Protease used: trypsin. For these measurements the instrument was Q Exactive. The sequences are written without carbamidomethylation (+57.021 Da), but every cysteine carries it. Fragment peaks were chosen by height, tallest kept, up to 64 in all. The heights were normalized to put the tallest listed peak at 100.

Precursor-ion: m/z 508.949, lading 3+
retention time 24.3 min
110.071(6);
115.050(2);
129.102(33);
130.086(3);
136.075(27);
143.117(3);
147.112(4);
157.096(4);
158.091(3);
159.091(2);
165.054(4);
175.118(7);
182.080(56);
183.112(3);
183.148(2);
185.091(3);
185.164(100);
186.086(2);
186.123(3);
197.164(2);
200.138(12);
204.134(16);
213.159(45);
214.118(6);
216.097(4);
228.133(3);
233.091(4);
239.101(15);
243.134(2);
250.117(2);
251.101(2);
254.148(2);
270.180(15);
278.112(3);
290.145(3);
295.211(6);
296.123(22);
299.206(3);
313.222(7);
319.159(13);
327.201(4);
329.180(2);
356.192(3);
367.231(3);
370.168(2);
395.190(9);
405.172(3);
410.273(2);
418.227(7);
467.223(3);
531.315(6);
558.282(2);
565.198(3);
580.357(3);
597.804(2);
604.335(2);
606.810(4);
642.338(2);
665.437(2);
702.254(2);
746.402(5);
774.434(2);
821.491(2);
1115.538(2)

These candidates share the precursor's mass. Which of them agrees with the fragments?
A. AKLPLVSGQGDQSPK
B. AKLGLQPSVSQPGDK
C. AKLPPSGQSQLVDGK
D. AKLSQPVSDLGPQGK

Candidate C: AKLPPSGQSQLVDGK. b and y ions matched in the spectrum: 6 for A, 5 for B, 11 for C and 5 for D.

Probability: 99%
Fragment annotation:
129.102 y(1)-H2O
204.134 y(2)
319.159 y(3)
200.138 b(2)
418.227 y(4)
313.222 b(3)
531.315 y(5)
295.211 b(3)-H2O
746.402 y(7)
606.810 y(12) 2+
147.112 y(1)
130.086 y(1)-NH3
183.112 b(2)-NH3
186.123 y(2)-H2O
558.282 y(11) 2+
642.338 y(6)-NH3
410.273 b(4)
597.804 y(12)-H2O 2+